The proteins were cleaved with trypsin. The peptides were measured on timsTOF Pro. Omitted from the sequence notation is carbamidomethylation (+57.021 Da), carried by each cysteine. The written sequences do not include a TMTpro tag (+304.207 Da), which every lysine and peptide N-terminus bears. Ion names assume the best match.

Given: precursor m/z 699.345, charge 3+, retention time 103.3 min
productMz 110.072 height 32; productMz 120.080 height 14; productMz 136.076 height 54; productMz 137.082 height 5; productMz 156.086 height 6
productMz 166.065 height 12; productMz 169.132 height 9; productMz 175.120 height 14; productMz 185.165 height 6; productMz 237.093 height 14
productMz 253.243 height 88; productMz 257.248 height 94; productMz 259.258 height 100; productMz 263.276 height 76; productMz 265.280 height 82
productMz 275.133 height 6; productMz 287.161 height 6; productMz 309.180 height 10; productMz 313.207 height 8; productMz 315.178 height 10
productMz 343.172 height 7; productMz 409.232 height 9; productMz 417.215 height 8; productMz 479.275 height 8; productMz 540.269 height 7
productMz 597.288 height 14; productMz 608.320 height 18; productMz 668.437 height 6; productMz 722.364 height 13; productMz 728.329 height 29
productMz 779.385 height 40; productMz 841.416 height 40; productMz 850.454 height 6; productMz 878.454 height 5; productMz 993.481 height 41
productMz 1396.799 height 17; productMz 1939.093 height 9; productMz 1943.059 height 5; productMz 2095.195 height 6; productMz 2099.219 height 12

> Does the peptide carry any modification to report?
None to report.

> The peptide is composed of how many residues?
Residue count: 16.

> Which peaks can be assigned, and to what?
y(1) = 175.120; y(3) = 409.232; y(4) = 540.269; y(5) = 597.288; y(6) = 728.329; y(7) = 841.416; b(2) = 479.275; b(3) = 608.320; b(4) = 722.364; b(5) = 779.385; b(6) = 878.454; b(7) = 993.481; a(6) = 850.454; immonium H = 110.072; immonium Y = 136.076

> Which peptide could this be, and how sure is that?
SSENGVDYVIMGMPHR
Confidence: secure
Other candidates: none

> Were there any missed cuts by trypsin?
Count: 0.